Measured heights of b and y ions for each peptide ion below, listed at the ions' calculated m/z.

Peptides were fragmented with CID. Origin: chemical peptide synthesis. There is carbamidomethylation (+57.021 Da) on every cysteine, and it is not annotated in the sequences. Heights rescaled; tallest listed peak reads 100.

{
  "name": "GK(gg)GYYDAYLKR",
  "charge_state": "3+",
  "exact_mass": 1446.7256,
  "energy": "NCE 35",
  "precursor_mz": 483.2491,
  "masses": [175.119,290.184,300.167,303.214,325.703,383.216,416.298,464.748,546.280,574.790,579.361,650.398,695.859,765.425,798.342],
  "heights": [1,2,6,2,20,1,5,48,3,100,4,2,1,2,4],
  "ann": ["y1","y4²⁺","b2","y2","y5²⁺","y6²⁺","y3","y7²⁺","y8²⁺","y9²⁺","y4","y5","y10²⁺","y6","b6"]
}

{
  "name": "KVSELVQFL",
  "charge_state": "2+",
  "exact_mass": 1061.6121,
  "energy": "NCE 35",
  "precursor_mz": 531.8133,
  "masses": [228.171,279.170,315.203,392.732,407.229,444.245,466.266,506.297,557.329,619.381,656.398,748.424,784.456,835.456,931.525],
  "heights": [5,59,6,5,62,17,65,23,30,11,100,5,94,6,35],
  "ann": ["b2","y2","b3","b7²⁺","y3","b4","b8²⁺","y4","b5","y5","b6","y6","b7","y7","b8"]
}

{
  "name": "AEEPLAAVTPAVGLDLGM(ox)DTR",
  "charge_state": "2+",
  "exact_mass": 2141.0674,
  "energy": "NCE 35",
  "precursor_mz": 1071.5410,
  "masses": [538.229,540.266,595.250,611.304,682.341,708.334,766.393,781.409,823.361,882.457,906.980,936.445,971.501,979.509,993.467,1050.547,1092.535,1149.615,1163.573,1206.636,1260.625,1319.721,1361.673,1434.747,1460.741,1531.778,1547.832,1602.816,1604.853,1866.915],
  "heights": [1,3,5,9,18,9,1,41,9,45,36,3,5,1,36,4,8,18,3,2,100,5,79,3,23,22,2,6,2,1],
  "ann": ["y4","b5","y5","b6","b7","y6","y15²⁺","b8","y7","b9","y18²⁺","y8","y19²⁺","b10","y9","b11","y10","b12","y11","b13","y12","b14","y13","b15","y14","y15","b16","y16","b17","b19"]
}

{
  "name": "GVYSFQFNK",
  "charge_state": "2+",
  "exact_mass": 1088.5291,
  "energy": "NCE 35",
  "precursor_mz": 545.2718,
  "masses": [157.097,261.156,320.160,407.193,408.224,467.227,516.761,536.283,554.261,682.320,683.351,770.383,829.388,933.446,943.431],
  "heights": [1,5,10,10,15,100,1,42,2,11,20,33,7,37,7],
  "ann": ["b2","y2","b3","b4","y3","y7²⁺","y8²⁺","y4","b5","b6","y5","y6","b7","y7","b8"]
}

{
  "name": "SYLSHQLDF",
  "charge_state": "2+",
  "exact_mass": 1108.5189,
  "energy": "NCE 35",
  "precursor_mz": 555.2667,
  "masses": [166.086,251.103,281.113,294.642,330.161,364.187,394.197,415.214,430.219,451.219,472.727,511.751,522.256,588.278,659.315,716.336,746.347,829.420,859.431,944.447],
  "heights": [21,24,40,3,3,9,4,5,8,5,100,5,11,7,5,5,28,68,40,77],
  "ann": ["y1","b2","y2","b5²⁺","y5²⁺","b3","y3","b7²⁺","y7²⁺","b4","b8²⁺","y8²⁺","y4","b5","y5","b6","y6","b7","y7","b8"]
}

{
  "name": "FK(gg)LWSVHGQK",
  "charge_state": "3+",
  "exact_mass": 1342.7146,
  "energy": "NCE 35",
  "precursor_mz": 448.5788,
  "masses": [147.113,195.610,235.130,252.152,275.171,284.664,328.180,332.193,345.192,388.708,390.214,421.219,438.242,469.252,477.761,503.298,506.772,535.283,568.320,599.312,655.352,689.377,776.409,841.432,875.477,954.516,1012.536],
  "heights": [6,2,32,1,3,10,14,32,6,7,27,35,5,65,100,15,21,8,11,61,30,10,14,4,11,2,1],
  "ann": ["y1","b2²⁺","y4²⁺","b3²⁺","y2","y5²⁺","y6²⁺","y3","b4²⁺","b5²⁺","b2","y7²⁺","b6²⁺","y4","y8²⁺","b3","b7²⁺","b8²⁺","y5","b9²⁺","y6","b4","b5","y7","b6","y8","b7"]
}

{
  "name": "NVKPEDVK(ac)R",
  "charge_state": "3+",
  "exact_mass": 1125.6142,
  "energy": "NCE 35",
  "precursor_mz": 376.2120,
  "masses": [173.116,175.119,214.119,222.650,280.164,342.214,345.224,391.706,393.211,444.293,457.259,506.793,559.320,568.309,683.336,785.415],
  "heights": [1,2,13,6,3,3,21,1,13,5,100,11,3,1,3,2],
  "ann": ["y2²⁺","y1","b2","y3²⁺","y4²⁺","b3","y2","b7²⁺","y6²⁺","y3","y7²⁺","y8²⁺","y4","b5","b6","y6"]
}

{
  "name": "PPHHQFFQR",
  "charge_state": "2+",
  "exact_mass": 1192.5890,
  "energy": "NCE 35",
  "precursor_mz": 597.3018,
  "masses": [175.119,195.113,235.119,303.178,332.172,372.682,431.720,446.217,450.246,469.231,500.249,510.246,548.775,725.373,744.358,862.432,999.491,1019.485],
  "heights": [2,2,4,1,2,1,24,1,2,4,100,4,34,15,2,18,6,3],
  "ann": ["y1","b2","b4²⁺","y2","b3","b6²⁺","y6²⁺","b7²⁺","y3","b4","y7²⁺","b8²⁺","y8²⁺","y5","b6","y6","y7","b8"]
}